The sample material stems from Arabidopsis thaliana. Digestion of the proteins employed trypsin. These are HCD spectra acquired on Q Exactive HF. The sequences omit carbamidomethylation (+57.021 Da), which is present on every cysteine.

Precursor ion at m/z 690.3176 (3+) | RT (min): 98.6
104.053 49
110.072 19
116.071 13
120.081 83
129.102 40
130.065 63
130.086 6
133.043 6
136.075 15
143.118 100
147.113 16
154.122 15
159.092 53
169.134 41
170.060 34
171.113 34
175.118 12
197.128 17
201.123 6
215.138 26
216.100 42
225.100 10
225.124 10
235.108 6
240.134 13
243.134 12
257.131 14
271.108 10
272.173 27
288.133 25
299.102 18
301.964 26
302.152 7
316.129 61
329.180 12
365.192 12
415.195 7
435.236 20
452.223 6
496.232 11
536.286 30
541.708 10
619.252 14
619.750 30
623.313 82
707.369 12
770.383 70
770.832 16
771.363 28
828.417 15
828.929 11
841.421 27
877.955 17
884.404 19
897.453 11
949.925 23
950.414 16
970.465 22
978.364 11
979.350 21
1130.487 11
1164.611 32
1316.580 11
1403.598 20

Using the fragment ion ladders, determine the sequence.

From precursor m/z 690.3176 and charge 3+, the neutral mass comes to 2067.931 Da.

y ions, from the C-terminus, starting at water plus a proton (19.018):
y1 175.118: +156.100 = R
y2 272.173: +97.055 = P
y3 435.236: +163.063 = Y
y4 536.286: +101.050 = T
y5 623.313: +87.027 = S
y6 770.383: +147.070 = F
y7 841.421: +71.038 = A
y8 970.465: +129.044 = E
y9 1130.487: +160.022 = C(+57.02)
y10 1316.580: +186.093 = W
y11 1403.598: +87.018 = S
Delta mass, final y ion to intact peptide (MH+): 665.34 = an unassigned stretch

With a proton (1.007) as the starting point, the b ladder from the N-terminus reads:
b2 171.113: +170.106 = a gap that may be A + V, or G + L/I (this step gives no order)
b3 302.152: +131.039 = M

The complement of y 1403.598 lies 364.20 from b 302.152: an unassigned stretch

Putting the steps together: [gap 170.106]M[gap 364.20]SWCEAFSTYPR. This is not a full sequence.

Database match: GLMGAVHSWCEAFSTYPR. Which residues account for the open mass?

170.106: GL, 170.106 by calculation
364.20: GAVH, 364.186 by calculation
Calculated mass 2067.930 Da; observed 2067.931 Da.

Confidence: very strong
Assignments:
m/z 104.053: immonium M
m/z 110.072: immonium H
m/z 120.081: immonium F
m/z 133.043: immonium C(cam)
m/z 136.075: immonium Y
m/z 143.118: a2
m/z 159.092: immonium W
m/z 171.113: b2
m/z 175.118: y1
m/z 225.100: HS internal
m/z 235.108: FS internal
m/z 272.173: y2
m/z 302.152: b3
m/z 365.192: GAVH internal
m/z 435.236: y3
m/z 536.286: y4
m/z 623.313: y5
m/z 770.383: y6
m/z 770.832: y12++
m/z 841.421: y7
m/z 884.404: y15++
m/z 949.925: y16++
m/z 970.465: y8
m/z 1130.487: y9
m/z 1316.580: y10
m/z 1403.598: y11